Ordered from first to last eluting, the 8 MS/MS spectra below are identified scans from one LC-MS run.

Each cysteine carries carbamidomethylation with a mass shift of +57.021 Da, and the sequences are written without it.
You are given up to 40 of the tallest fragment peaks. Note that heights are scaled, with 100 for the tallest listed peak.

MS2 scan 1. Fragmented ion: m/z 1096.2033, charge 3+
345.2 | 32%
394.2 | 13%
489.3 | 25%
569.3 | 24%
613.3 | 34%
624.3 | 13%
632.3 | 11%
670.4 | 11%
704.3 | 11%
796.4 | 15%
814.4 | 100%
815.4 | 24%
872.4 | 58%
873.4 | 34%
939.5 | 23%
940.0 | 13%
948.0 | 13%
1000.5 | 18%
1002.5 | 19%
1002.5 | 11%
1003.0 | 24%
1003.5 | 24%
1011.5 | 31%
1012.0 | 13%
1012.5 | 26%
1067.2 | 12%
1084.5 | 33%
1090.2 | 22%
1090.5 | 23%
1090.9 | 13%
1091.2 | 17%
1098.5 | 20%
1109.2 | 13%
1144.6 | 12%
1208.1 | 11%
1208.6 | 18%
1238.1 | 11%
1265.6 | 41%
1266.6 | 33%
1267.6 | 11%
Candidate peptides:
1. QAQLQTGSPPATTQPQGTTQPPAQPASQGSGPTA (confidence 90%)
Modified residues: none
Chemical formula: C137H220N42O52
Residues the ladder does not order: Q1-Q5, G7-S8, P9-Q20, P21-A23, P25-A26, S27-Q28, G29-S30, G31-A34
Marked peaks:
345.2 | 32% <y4>
394.2 | 13% <none>
489.3 | 25% <y6>
569.3 | 24% <b5>
613.3 | 34% <none>
624.3 | 13% <none>
632.3 | 11% <none>
670.4 | 11% <b6>
704.3 | 11% <y8>
796.4 | 15% <b8-18>
814.4 | 100% <b8>
815.4 | 24% <b8 iso1>
872.4 | 58% <y10>
873.4 | 34% <y10 iso1>
939.5 | 23% <none>
940.0 | 13% <none>
948.0 | 13% <none>
1000.5 | 18% <y11>
1002.5 | 19% <b20-18^2+>
1002.5 | 11% <none>
1003.0 | 24% <none>
1003.5 | 24% <none>
1011.5 | 31% <b20^2+>
1012.0 | 13% <none>
1012.5 | 26% <none>
1067.2 | 12% <none>
1084.5 | 33% <none>
1090.2 | 22% <none>
1090.5 | 23% <parent-18^3+>
1090.9 | 13% <none>
1091.2 | 17% <none>
1098.5 | 20% <none>
1109.2 | 13% <none>
1144.6 | 12% <b23^2+>
1208.1 | 11% <none>
1208.6 | 18% <b24^2+>
1238.1 | 11% <none>
1265.6 | 41% <y14>
1266.6 | 33% <y14 iso1>
1267.6 | 11% <none>

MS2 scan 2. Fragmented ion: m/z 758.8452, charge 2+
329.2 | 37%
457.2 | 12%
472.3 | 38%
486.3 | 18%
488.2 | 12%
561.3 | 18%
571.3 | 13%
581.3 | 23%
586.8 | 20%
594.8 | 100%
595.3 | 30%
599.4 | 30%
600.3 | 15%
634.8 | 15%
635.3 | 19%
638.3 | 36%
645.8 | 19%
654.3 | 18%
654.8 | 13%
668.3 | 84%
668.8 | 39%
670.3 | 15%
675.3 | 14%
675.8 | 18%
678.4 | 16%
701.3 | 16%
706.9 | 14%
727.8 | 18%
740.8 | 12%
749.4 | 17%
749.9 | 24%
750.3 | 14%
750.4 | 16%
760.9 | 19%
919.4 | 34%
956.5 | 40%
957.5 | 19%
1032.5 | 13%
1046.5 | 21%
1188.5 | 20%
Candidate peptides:
1. AM[Oxidation]DNITRQNQFY (confidence 90%)
Modified residues: oxidation on M2
Chemical formula: C64H97N19O22S
Residues the ladder does not order: A1-I5, T6-Q8
Marked peaks:
329.2 | 37% <y2>
457.2 | 12% <y3>
472.3 | 38% <none>
486.3 | 18% <none>
488.2 | 12% <none>
561.3 | 18% <b5>
571.3 | 13% <y4>
581.3 | 23% <none>
586.8 | 20% <none>
594.8 | 100% <b10^2+>
595.3 | 30% <none>
599.4 | 30% <none>
600.3 | 15% <none>
634.8 | 15% <none>
635.3 | 19% <none>
638.3 | 36% <none>
645.8 | 19% <none>
654.3 | 18% <none>
654.8 | 13% <none>
668.3 | 84% <b11^2+>
668.8 | 39% <none>
670.3 | 15% <none>
675.3 | 14% <none>
675.8 | 18% <none>
678.4 | 16% <none>
701.3 | 16% <none>
706.9 | 14% <none>
727.8 | 18% <none>
740.8 | 12% <none>
749.4 | 17% <none>
749.9 | 24% <parent-18^2+>
750.3 | 14% <none>
750.4 | 16% <none>
760.9 | 19% <none>
919.4 | 34% <none>
956.5 | 40% <y7>
957.5 | 19% <y7 iso1>
1032.5 | 13% <none>
1046.5 | 21% <none>
1188.5 | 20% <b10>

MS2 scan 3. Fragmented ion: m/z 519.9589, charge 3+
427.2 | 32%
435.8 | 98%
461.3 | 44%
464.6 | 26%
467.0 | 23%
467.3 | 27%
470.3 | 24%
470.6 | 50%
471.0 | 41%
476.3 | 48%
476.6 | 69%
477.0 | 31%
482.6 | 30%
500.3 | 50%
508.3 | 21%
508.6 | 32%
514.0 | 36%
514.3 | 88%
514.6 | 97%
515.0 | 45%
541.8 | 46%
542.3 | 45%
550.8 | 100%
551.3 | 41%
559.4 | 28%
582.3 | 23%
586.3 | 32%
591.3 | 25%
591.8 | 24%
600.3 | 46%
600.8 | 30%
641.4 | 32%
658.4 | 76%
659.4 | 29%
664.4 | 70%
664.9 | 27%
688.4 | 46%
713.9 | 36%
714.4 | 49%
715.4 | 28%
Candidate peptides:
1. KIRMEPDETVKVL (confidence 99%)
Modified residues: none
Chemical formula: C68H120N18O21S
Residues the ladder does not order: K1-E5, P6-D7
Marked peaks:
427.2 | 32% <none>
435.8 | 98% <b7^2+>
461.3 | 44% <none>
464.6 | 26% <none>
467.0 | 23% <none>
467.3 | 27% <none>
470.3 | 24% <none>
470.6 | 50% <none>
471.0 | 41% <none>
476.3 | 48% <none>
476.6 | 69% <none>
477.0 | 31% <none>
482.6 | 30% <none>
500.3 | 50% <b8^2+>
508.3 | 21% <none>
508.6 | 32% <none>
514.0 | 36% <none>
514.3 | 88% <none>
514.6 | 97% <none>
515.0 | 45% <none>
541.8 | 46% <none>
542.3 | 45% <none>
550.8 | 100% <b9^2+>
551.3 | 41% <none>
559.4 | 28% <y5>
582.3 | 23% <none>
586.3 | 32% <none>
591.3 | 25% <b10-18^2+>
591.8 | 24% <none>
600.3 | 46% <b10^2+>
600.8 | 30% <none>
641.4 | 32% <none>
658.4 | 76% <b5>
659.4 | 29% <b5 iso1>
664.4 | 70% <b11^2+>
664.9 | 27% <none>
688.4 | 46% <y6>
713.9 | 36% <b12^2+>
714.4 | 49% <none>
715.4 | 28% <none>

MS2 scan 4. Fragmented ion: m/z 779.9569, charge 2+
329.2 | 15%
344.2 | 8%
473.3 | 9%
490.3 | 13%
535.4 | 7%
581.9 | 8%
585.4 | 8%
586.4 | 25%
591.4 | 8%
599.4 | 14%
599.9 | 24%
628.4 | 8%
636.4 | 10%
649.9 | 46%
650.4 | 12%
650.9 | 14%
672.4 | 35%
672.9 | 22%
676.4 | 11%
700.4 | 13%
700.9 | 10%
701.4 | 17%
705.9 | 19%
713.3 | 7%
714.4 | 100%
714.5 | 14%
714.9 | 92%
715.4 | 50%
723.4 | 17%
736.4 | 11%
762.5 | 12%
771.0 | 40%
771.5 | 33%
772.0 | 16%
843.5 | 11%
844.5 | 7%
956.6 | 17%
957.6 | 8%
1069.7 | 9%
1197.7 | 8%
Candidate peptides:
1. SKKELKELLQTEL (confidence 99%)
Modified residues: none
Chemical formula: C69H123N17O23
Residues the ladder does not order: E12-L13
Marked peaks:
329.2 | 15% <none>
344.2 | 8% <b3>
473.3 | 9% <b4>
490.3 | 13% <y4>
535.4 | 7% <none>
581.9 | 8% <none>
585.4 | 8% <y5-18>
586.4 | 25% <b5>
591.4 | 8% <none>
599.4 | 14% <b10^2+ or y10-18^2+>
599.9 | 24% <none>
628.4 | 8% <none>
636.4 | 10% <none>
649.9 | 46% <b11^2+>
650.4 | 12% <none>
650.9 | 14% <none>
672.4 | 35% <y11^2+>
672.9 | 22% <none>
676.4 | 11% <none>
700.4 | 13% <none>
700.9 | 10% <none>
701.4 | 17% <none>
705.9 | 19% <none>
713.3 | 7% <none>
714.4 | 100% <b6>
714.5 | 14% <none>
714.9 | 92% <none>
715.4 | 50% <none>
723.4 | 17% <none>
736.4 | 11% <y12^2+>
762.5 | 12% <none>
771.0 | 40% <parent-18^2+>
771.5 | 33% <none>
772.0 | 16% <none>
843.5 | 11% <b7>
844.5 | 7% <b7 iso1>
956.6 | 17% <b8>
957.6 | 8% <b8 iso1>
1069.7 | 9% <b9>
1197.7 | 8% <b10>

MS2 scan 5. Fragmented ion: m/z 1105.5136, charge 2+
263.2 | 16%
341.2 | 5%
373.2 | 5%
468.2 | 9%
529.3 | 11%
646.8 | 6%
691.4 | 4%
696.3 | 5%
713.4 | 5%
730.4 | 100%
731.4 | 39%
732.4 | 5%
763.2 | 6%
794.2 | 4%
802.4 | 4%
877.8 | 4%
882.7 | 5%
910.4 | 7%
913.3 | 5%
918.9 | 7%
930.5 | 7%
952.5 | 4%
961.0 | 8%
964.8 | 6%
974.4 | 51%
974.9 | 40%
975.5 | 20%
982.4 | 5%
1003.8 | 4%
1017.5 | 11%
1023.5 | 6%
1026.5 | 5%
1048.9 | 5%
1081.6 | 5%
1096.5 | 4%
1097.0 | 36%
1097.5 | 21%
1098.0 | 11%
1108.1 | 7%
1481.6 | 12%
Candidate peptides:
1. TGKLEDGTEFDSSLPQNQPF (confidence 90%)
Modified residues: none
Chemical formula: C96H144N24O36
Residues the ladder does not order: T1-G2, K3-E5, D6-T8, E9-D11, S13-L14, P15-N17, P19-F20
Marked peaks:
263.2 | 16% <y2>
341.2 | 5% <none>
373.2 | 5% <y3-18>
468.2 | 9% <none>
529.3 | 11% <b5>
646.8 | 6% <none>
691.4 | 4% <none>
696.3 | 5% <none>
713.4 | 5% <y6-17>
730.4 | 100% <y6>
731.4 | 39% <y6 iso1>
732.4 | 5% <none>
763.2 | 6% <none>
794.2 | 4% <none>
802.4 | 4% <b8>
877.8 | 4% <none>
882.7 | 5% <none>
910.4 | 7% <b17^2+>
913.3 | 5% <none>
918.9 | 7% <none>
930.5 | 7% <y8>
952.5 | 4% <none>
961.0 | 8% <none>
964.8 | 6% <none>
974.4 | 51% <b18^2+>
974.9 | 40% <none>
975.5 | 20% <none>
982.4 | 5% <none>
1003.8 | 4% <none>
1017.5 | 11% <y9>
1023.5 | 6% <none>
1026.5 | 5% <y18^2+>
1048.9 | 5% <none>
1081.6 | 5% <none>
1096.5 | 4% <none>
1097.0 | 36% <parent-18^2+>
1097.5 | 21% <parent-17^2+>
1098.0 | 11% <none>
1108.1 | 7% <none>
1481.6 | 12% <none>

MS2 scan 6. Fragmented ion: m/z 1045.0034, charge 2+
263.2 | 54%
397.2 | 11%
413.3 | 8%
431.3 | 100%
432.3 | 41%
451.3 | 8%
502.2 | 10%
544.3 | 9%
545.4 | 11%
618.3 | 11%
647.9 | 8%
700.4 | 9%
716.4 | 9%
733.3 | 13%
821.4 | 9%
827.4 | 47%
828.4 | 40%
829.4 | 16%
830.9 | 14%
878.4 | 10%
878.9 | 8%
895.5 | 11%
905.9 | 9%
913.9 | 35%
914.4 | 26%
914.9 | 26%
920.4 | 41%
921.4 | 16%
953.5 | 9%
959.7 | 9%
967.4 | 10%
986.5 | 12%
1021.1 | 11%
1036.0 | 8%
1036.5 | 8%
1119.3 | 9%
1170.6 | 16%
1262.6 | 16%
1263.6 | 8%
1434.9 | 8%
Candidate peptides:
1. ETAKSTSGGTPSSAPADLPAPF (confidence 90%)
Modified residues: none
Chemical formula: C90H141N23O34
Residues the ladder does not order: E1-T6, S7-T10, P11-A14, P15-D17, P21-F22
Marked peaks:
263.2 | 54% <y2>
397.2 | 11% <none>
413.3 | 8% <y4-18 or b4-17>
431.3 | 100% <y4>
432.3 | 41% <none>
451.3 | 8% <none>
502.2 | 10% <none>
544.3 | 9% <y5>
545.4 | 11% <none>
618.3 | 11% <b6>
647.9 | 8% <none>
700.4 | 9% <none>
716.4 | 9% <none>
733.3 | 13% <none>
821.4 | 9% <none>
827.4 | 47% <y8>
828.4 | 40% <none>
829.4 | 16% <none>
830.9 | 14% <none>
878.4 | 10% <b19^2+>
878.9 | 8% <none>
895.5 | 11% <none>
905.9 | 9% <none>
913.9 | 35% <b20^2+>
914.4 | 26% <none>
914.9 | 26% <none>
920.4 | 41% <b10>
921.4 | 16% <b10 iso1>
953.5 | 9% <none>
959.7 | 9% <none>
967.4 | 10% <y10-18>
986.5 | 12% <none>
1021.1 | 11% <none>
1036.0 | 8% <parent-18^2+>
1036.5 | 8% <none>
1119.3 | 9% <none>
1170.6 | 16% <none>
1262.6 | 16% <b14>
1263.6 | 8% <b14 iso1>
1434.9 | 8% <none>

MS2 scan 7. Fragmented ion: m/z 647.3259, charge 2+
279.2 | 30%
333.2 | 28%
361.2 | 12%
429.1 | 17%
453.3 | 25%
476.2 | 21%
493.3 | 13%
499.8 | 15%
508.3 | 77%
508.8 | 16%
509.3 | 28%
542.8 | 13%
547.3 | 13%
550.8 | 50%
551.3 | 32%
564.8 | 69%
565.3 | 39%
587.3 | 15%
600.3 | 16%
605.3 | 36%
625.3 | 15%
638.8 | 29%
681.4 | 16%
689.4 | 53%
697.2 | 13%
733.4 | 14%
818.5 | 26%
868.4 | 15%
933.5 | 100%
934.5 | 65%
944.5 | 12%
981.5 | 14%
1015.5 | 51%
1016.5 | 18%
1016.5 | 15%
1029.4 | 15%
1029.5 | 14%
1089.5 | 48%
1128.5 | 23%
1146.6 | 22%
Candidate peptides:
1. FGGVDEKGPQLF (confidence 99%)
Modified residues: none
Chemical formula: C60H88N14O18
Residues the ladder does not order: G3-V4, G8-Q10
Marked peaks:
279.2 | 30% <y2>
333.2 | 28% <a4>
361.2 | 12% <b4>
429.1 | 17% <none>
453.3 | 25% <none>
476.2 | 21% <b5>
493.3 | 13% <none>
499.8 | 15% <none>
508.3 | 77% <b10^2+>
508.8 | 16% <none>
509.3 | 28% <none>
542.8 | 13% <none>
547.3 | 13% <none>
550.8 | 50% <none>
551.3 | 32% <none>
564.8 | 69% <b11^2+ or y11-18^2+>
565.3 | 39% <none>
587.3 | 15% <b6-18>
600.3 | 16% <none>
605.3 | 36% <b6>
625.3 | 15% <none>
638.8 | 29% <none>
681.4 | 16% <none>
689.4 | 53% <y6>
697.2 | 13% <none>
733.4 | 14% <b7>
818.5 | 26% <y7>
868.4 | 15% <none>
933.5 | 100% <y8>
934.5 | 65% <y8 iso1>
944.5 | 12% <none>
981.5 | 14% <none>
1015.5 | 51% <b10>
1016.5 | 18% <b10 iso1>
1016.5 | 15% <none>
1029.4 | 15% <none>
1029.5 | 14% <none>
1089.5 | 48% <y10>
1128.5 | 23% <b11>
1146.6 | 22% <y11>

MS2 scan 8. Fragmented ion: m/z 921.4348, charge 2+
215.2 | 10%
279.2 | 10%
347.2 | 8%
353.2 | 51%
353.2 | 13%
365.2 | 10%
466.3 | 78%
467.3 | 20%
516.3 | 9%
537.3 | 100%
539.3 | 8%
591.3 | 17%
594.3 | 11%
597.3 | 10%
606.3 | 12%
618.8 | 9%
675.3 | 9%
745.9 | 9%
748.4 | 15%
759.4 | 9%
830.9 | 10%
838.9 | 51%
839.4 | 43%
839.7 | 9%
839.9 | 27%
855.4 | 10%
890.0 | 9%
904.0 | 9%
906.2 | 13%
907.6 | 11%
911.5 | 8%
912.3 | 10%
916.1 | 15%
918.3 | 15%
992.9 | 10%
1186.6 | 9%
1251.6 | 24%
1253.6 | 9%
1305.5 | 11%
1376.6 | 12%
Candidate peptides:
1. [Gln->pyro-Glu]-QQILAGEYDHLPEQAF (confidence 90%)
Modified residues: cyclisation to pyroglutamate on the N-terminus
Chemical formula: C84H120N20O27
Residues the ladder does not order: Q1-I3, E7-L11, P12-E13, Q14-A15
Marked peaks:
215.2 | 10% <none>
279.2 | 10% <none>
347.2 | 8% <y3-18>
353.2 | 51% <b3>
353.2 | 13% <none>
365.2 | 10% <y3>
466.3 | 78% <b4>
467.3 | 20% <b4 iso1>
516.3 | 9% <none>
537.3 | 100% <b5>
539.3 | 8% <none>
591.3 | 17% <y5>
594.3 | 11% <b6>
597.3 | 10% <none>
606.3 | 12% <none>
618.8 | 9% <none>
675.3 | 9% <none>
745.9 | 9% <none>
748.4 | 15% <none>
759.4 | 9% <none>
830.9 | 10% <none>
838.9 | 51% <b15^2+>
839.4 | 43% <none>
839.7 | 9% <none>
839.9 | 27% <none>
855.4 | 10% <none>
890.0 | 9% <none>
904.0 | 9% <none>
906.2 | 13% <none>
907.6 | 11% <none>
911.5 | 8% <none>
912.3 | 10% <parent-18^2+>
916.1 | 15% <none>
918.3 | 15% <none>
992.9 | 10% <none>
1186.6 | 9% <none>
1251.6 | 24% <b11>
1253.6 | 9% <none>
1305.5 | 11% <y11>
1376.6 | 12% <y12>

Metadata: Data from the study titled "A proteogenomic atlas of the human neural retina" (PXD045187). The sample was obtained from Homo sapiens. The sample: material: neural retina; clinical group: healthy (no visual impairment). Cleavage enzyme: chymotrypsin. Measurements were performed with timsTOF Pro 2 as the instrument. Fragment masses are of low resolution, good to about 0.5 m/z.